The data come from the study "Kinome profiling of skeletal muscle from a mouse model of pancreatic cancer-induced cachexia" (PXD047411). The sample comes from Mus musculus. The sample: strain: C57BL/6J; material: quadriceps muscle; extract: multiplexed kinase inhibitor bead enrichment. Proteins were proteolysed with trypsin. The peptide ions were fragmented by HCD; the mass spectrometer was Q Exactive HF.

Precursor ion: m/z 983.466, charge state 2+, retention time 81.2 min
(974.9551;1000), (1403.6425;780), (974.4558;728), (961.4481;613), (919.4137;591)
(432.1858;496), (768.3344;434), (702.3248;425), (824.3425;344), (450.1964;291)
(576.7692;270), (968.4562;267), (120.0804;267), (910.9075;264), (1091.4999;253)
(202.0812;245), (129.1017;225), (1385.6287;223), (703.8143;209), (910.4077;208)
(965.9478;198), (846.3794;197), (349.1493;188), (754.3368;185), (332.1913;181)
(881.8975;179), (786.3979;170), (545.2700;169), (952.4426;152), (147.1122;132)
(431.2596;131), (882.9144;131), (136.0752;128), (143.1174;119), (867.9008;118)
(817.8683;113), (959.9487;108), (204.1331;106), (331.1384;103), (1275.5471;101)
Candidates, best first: {"NSFTIPSQPGIPEEVGAGK with a potassium ion in place of a proton (+37.956 Da); the site is not settled": "90%"}
Protein: Titin (Ttn, A2ASS6); Protein positions: 31024-31042; Precursor neutral mass: 1964.917 Da
Assigned peaks:
147.11  y1
204.13  y2
332.19  y4
431.26  y5
1091.50  y11
1403.64  y14
702.32  y14++
202.08  b2
349.15  b3
450.20  b4
129.10  y1-H2O
1385.63  y14-H2O
331.14  b3-H2O
432.19  b4-H2O
545.27  b5-H2O
974.46  parent-H2O++
974.96  parent-NH3++
120.08  imm. F